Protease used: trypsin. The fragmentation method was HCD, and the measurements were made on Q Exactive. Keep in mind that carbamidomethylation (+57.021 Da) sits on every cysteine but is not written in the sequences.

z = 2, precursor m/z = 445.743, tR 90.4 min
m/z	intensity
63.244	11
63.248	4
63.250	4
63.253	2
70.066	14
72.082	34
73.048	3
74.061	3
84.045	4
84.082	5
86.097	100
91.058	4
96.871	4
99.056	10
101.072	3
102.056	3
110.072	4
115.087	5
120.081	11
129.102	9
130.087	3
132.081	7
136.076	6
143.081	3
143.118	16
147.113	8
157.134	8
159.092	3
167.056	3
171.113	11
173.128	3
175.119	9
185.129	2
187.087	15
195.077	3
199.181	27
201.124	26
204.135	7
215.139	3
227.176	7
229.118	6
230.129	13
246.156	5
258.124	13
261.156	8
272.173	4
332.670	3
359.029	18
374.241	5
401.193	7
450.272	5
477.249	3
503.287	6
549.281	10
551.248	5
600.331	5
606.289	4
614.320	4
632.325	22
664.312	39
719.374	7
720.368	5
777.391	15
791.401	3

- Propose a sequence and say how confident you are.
  ILDCTLR, probability 0.95

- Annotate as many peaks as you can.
  * 175.119 = y1
* 549.281 = y4
* 664.312 = y5
* 777.391 = y6
* 227.176 = b2
* 199.181 = a2
* 74.061 = T immonium
* 86.097 = L/I immonium

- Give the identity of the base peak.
  The m/z 86.097 peak is L/I immonium, meaning the immonium ion of leucine or isoleucine.